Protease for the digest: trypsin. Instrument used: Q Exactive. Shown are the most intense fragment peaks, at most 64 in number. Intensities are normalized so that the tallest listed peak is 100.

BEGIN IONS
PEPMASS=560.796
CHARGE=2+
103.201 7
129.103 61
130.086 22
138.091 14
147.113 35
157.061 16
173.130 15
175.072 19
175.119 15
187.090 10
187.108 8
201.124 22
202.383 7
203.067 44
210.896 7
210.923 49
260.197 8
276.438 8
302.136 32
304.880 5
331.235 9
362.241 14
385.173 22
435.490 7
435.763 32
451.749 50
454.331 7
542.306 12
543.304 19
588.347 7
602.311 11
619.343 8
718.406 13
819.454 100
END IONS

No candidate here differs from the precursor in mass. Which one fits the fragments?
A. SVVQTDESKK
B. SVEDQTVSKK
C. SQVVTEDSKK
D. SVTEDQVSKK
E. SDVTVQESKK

Answer: E
For the b and y ions, the match counts are 3 for A, 3 for B, 2 for C, 3 for D and 7 for E.

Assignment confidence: 99%
Fragment annotation: 819.45 [y7]; 129.10 [y1-18]; 203.07 [b2]; 147.11 [y1]; 302.14 [b3]; 201.12 [int VT]; 130.09 [y1-17]; 385.17 [b4-18]; 175.07 [a2]; 173.13 [int VT-28]; 362.24 [y3]; 718.41 [y6]; 602.31 [y5-17]; 619.34 [y5]